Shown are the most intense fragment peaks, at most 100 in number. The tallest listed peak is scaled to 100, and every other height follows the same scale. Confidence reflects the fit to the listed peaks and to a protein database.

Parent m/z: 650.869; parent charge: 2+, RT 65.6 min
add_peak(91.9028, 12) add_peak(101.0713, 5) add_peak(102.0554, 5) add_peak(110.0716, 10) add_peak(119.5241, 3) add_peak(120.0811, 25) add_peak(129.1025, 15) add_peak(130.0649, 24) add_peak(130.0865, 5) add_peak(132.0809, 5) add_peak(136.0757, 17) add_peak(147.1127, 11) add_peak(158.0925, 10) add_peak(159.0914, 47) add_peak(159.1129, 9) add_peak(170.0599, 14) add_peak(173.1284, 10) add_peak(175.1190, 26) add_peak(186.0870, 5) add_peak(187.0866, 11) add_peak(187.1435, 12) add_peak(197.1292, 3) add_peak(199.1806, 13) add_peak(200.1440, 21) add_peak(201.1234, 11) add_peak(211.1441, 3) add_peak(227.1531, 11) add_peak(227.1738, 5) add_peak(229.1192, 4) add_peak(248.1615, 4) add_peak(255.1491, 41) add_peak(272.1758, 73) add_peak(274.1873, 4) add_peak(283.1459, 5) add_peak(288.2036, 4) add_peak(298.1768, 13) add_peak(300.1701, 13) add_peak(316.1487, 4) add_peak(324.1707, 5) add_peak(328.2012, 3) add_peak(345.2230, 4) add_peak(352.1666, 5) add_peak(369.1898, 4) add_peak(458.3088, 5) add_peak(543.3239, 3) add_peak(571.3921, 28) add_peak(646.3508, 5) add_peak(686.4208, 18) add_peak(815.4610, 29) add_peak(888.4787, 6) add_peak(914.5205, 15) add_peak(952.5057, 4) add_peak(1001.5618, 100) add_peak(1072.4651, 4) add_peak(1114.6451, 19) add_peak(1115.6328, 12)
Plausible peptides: {"WLSVEDILAVR": "almost certain"}
PTMs: none | Chemical formula: C60H97N15O17 | Monoisotopic mass: 1299.7187 Da | Intensity explained: 56% | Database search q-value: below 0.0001 | From protein: Cyclin-F (CCNF, P41002) | Organism: Homo sapiens | Precursor neutral mass: 1299.723 Da | Order not fixed by the main ion series: S3-V4
Fragment annotation: 102.06 is immonium E; 158.09 is y1-17; 159.09 is immonium W; 173.13 is LS-28 internal; 175.12 is y1; 199.18 is IL-28 internal; 201.12 is LS internal; 227.17 is IL internal; 229.12 is VE internal; 272.18 is a2; 274.19 is y2; 300.17 is b2; 316.15 is SVE internal; 328.20 is y3-17; 345.22 is y3; 369.19 is b3-18; 458.31 is y4; 571.39 is y5; 686.42 is y6; 815.46 is y7; 1001.56 is y9; 1114.65 is y10

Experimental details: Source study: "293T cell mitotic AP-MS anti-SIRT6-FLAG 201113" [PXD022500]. Origin (species): Homo sapiens. Conditions of this sample: strain: HEK293T; material: cells; treatment: paclitaxel (mitotic arrest); time: mitosis; medium: DMEM with 10% fetal bovine serum; extract: anti-FLAG immunoprecipitation, in-gel digest. The proteins underwent trypsin digestion. Note that the data were acquired on Q Exactive HF with HCD fragmentation.